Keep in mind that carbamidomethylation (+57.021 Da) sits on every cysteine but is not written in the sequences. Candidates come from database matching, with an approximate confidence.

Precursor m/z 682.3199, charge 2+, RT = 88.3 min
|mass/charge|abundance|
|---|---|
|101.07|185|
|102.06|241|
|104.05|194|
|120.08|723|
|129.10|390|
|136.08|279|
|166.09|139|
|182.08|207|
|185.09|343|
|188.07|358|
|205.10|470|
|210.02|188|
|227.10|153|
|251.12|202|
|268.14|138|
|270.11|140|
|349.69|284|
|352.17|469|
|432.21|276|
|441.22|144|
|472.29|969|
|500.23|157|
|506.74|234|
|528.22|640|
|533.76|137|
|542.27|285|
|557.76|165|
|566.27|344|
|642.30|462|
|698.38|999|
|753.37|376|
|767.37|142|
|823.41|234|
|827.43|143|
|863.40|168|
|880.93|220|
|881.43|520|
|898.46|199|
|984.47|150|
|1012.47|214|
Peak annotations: {"101.07": "Imm-Q", "102.06": "Imm-E", "104.05": "Imm-M", "120.08": "Imm-F", "205.10": "y1", "268.14": "b2", "352.17": "y2", "432.21": "b7-H2O(2+)", "441.22": "b7(2+)", "500.23": "a4", "506.74": "b8(2+)", "528.22": "b4", "753.37": "b6", "881.43": "b7", "984.47": "a8", "1012.47": "b8"}
Best hit: [Gln->pyro-Glu]-QRMEPKQMFW - 0.99
Molecular formula: C62H90N16O15S2; Intensity explained: 42%; Source protein: Acyl-coenzyme A thioesterase 8 (ACOT8, O14734); Precursor neutral mass: 1362.625 Da; Order taken from the database: Q1-R2, M3-E4, P5-K6

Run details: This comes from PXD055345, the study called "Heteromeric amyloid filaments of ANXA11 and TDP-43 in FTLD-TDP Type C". Derived from Homo sapiens. The sample: material: prefrontal cortex, sarkosyl-insoluble filament extract; clinical group: FTLD-TDP type C; extract: sarkosyl-insoluble, chymotrypsin digest; fraction: 1. The proteins had been digested by chymotrypsin. Acquisition: HCD on Q Exactive Plus.